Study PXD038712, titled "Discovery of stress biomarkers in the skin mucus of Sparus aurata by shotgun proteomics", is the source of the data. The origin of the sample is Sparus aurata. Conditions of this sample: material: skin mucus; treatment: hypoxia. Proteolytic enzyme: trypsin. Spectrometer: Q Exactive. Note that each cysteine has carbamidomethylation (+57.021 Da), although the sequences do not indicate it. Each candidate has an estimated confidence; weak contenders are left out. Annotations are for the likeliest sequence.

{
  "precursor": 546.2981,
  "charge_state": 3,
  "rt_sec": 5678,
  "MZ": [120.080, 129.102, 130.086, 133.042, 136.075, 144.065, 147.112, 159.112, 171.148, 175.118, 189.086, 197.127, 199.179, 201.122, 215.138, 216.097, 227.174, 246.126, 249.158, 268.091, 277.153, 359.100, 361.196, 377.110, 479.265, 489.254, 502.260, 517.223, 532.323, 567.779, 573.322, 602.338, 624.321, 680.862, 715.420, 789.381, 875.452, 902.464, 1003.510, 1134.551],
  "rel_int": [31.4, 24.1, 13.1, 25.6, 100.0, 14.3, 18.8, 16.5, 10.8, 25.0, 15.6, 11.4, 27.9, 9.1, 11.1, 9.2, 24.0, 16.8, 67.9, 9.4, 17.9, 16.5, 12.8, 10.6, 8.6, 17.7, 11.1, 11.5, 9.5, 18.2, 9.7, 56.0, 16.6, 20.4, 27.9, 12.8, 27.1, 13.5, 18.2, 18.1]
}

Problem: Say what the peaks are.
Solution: 136.075 imm. Y, 249.158 a2, 199.179 internal IL-28, 129.102 y1-18, 227.174 internal IL, 680.862 y11^2, 147.112 y1, 1003.510 y8, 567.779 y9^2, 1134.551 y9, 277.153 b2, 624.321 y10^2, 902.464 y7, 130.086 y1-17, 789.381 y6, 197.127 internal TL-18, 215.138 internal TL, 502.260 y8^2

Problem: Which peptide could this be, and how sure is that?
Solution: YILLMTLQDRNEK
Est. probability: 0.99

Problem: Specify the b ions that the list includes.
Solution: b2.

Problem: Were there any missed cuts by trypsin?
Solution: 1; cleavage was missed after R10.